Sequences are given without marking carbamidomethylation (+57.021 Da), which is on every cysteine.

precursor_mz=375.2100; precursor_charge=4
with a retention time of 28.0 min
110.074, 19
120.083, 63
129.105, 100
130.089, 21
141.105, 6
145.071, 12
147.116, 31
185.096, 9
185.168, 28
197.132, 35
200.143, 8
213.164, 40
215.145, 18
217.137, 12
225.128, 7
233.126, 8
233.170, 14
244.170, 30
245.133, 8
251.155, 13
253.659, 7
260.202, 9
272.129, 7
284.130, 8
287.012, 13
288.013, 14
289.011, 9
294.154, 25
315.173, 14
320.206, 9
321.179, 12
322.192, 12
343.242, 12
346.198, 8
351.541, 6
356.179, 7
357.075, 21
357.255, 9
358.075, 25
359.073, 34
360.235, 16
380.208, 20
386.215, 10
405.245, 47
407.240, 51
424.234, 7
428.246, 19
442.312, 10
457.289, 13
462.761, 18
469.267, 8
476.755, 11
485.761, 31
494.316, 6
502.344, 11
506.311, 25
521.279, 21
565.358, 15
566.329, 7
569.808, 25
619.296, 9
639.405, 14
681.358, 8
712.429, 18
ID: VLFPADSEHNKLK, confident
PTMs: none
Elemental formula: C68H108N18O20
Theoretical neutral mass: 1496.7987 Da
Matched intensity: 44%
Bonds covered: 9 of 12
Organism: Homo sapiens
Neutral mass: 1496.811 Da
Order taken from the database: V1-L2, S7-E8, N10-K11
Assigned peaks:
- 110.074: Imm-H
- 120.083: Imm-F
- 129.105: y1-H2O
- 130.089: y1-NH3
- 147.116: y1
- 185.168: a2
- 213.164: b2
- 260.202: y2
- 284.130: int. PAD
- 320.206: y5++
- 360.235: b3
- 380.208: y10+++
- 428.246: y7++
- 457.289: b4
- 476.755: y8-H2O++
- 485.761: y8++
- 502.344: y4
- 521.279: y9++
- 569.808: y10++
- 639.405: y5

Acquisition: The biological source of the sample is Homo sapiens. Dissociation method: HCD.